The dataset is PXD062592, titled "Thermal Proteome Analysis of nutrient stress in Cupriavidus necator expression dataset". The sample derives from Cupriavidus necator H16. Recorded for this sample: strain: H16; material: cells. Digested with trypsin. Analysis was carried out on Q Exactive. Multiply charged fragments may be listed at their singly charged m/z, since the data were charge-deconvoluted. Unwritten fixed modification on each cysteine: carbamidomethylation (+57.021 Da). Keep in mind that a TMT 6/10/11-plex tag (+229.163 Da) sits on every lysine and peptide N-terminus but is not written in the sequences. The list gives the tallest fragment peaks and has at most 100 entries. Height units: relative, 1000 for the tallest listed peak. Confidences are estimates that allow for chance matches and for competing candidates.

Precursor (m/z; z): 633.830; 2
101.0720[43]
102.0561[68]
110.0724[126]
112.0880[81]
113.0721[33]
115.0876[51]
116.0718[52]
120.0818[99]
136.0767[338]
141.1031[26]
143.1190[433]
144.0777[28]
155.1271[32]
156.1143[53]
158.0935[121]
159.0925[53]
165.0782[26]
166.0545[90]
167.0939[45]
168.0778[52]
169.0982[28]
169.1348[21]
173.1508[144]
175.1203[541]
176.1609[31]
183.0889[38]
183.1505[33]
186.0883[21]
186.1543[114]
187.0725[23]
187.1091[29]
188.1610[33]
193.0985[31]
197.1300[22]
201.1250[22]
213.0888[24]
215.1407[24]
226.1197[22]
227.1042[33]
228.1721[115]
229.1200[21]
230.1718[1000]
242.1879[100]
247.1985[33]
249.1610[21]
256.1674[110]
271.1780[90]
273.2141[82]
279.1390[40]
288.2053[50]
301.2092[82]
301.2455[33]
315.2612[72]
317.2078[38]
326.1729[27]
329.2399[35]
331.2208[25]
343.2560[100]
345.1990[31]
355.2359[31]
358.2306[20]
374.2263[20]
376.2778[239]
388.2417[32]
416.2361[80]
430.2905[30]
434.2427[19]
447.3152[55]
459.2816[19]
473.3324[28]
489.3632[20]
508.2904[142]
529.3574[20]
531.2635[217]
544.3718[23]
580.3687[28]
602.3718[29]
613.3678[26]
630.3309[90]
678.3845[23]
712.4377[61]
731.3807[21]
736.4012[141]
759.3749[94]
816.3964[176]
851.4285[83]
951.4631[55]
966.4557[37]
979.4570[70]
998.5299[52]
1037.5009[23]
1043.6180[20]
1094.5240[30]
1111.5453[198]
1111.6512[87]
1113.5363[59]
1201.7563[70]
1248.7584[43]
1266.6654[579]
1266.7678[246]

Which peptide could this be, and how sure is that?
* ADDVEGYLR	99%

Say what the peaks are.
y1 175.1203
y2 288.2053
y4 508.2904
y6 736.4012
y7 851.4285
y8 966.4557
b1 301.2092
b2 416.2361
b3 531.2635
b4 630.3309
b5 759.3749
b6 816.3964
b7 979.4570
y1-NH3 158.0935
y2-NH3 271.1780
y3-NH3 434.2427
a1 273.2141
a2 388.2417
a5 731.3807
a7 951.4631
parent 1266.6654
E immonium 102.0561
R-NH3 immonium 112.0880
Y immonium 136.0767
cleaved tag 230.1718

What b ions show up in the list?
b1, b2, b3, b4, b5, b6 and b7.

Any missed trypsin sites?
No site was missed.

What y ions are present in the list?
y1, y2, y4, y6, y7 and y8.